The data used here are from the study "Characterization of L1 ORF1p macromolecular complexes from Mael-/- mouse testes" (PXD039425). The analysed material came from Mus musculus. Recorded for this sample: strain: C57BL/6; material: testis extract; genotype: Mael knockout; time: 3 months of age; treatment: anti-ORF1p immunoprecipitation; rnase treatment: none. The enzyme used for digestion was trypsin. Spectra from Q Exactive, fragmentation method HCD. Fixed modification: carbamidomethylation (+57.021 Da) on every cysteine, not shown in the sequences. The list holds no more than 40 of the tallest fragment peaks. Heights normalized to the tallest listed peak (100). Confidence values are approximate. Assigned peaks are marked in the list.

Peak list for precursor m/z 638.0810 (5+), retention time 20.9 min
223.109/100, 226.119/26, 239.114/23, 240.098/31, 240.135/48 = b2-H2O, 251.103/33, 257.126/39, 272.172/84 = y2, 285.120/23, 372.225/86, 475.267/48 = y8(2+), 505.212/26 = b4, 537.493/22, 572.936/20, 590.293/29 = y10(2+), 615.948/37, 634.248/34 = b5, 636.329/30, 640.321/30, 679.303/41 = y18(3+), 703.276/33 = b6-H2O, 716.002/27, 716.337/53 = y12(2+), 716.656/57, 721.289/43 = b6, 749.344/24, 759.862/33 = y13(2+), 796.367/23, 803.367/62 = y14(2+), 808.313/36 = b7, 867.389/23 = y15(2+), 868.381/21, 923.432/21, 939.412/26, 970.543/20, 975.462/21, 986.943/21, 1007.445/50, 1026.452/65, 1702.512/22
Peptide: KECSESSSQQSSQQSSHDDDSSRFLSPR
Confidence in the match: 90%
Modifications: only the fixed ones
Calculated monoisotopic mass: 3185.3552 Da
Bonds covered: 12 of 27
Taxon: Mus musculus
Observed mass: 3185.369 Da